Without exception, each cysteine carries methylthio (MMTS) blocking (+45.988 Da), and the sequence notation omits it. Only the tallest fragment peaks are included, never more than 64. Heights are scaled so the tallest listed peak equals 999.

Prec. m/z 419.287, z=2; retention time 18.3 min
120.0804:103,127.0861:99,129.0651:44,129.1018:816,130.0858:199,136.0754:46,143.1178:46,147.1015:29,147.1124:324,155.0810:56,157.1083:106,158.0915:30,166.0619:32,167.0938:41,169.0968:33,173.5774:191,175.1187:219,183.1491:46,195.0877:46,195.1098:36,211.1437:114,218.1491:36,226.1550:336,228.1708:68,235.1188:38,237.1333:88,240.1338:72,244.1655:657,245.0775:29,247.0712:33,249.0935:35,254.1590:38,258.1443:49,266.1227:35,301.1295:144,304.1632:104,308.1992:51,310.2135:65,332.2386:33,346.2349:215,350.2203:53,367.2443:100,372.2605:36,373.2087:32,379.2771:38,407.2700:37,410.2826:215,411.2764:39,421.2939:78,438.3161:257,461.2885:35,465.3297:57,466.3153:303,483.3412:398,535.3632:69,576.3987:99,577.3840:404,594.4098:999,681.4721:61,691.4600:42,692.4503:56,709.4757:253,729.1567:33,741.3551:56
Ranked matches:
  RPLVKPK | weak
  RPIVKPK | weak
These differ only by I and L, which have the same mass.
Explained peaks under the best match: 129.1018 is y1-H2O, 130.0858 is y1-NH3, 147.1124 is y1, 183.1491 is int PL-CO, 211.1437 is int PL, 226.1550 is y2-H2O, 228.1708 is int VK, 237.1333 is b2-NH3, 244.1655 is y2, 254.1590 is b2, 310.2135 is int PLV, 346.2349 is b6 2+, 350.2203 is b3-NH3, 367.2443 is b3, 372.2605 is y3, 410.2826 is parent-H2O 2+, 438.3161 is a4, 466.3153 is b4, 535.3632 is int PLVKP, 576.3987 is b5-H2O, 577.3840 is b5-NH3, 594.4098 is b5, 681.4721 is y6, 691.4600 is b6

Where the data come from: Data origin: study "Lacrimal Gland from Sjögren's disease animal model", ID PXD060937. The sample under study is from Mus musculus. Cleavage enzyme: trypsin. Spectra were recorded on Orbitrap Fusion ETD using HCD fragmentation.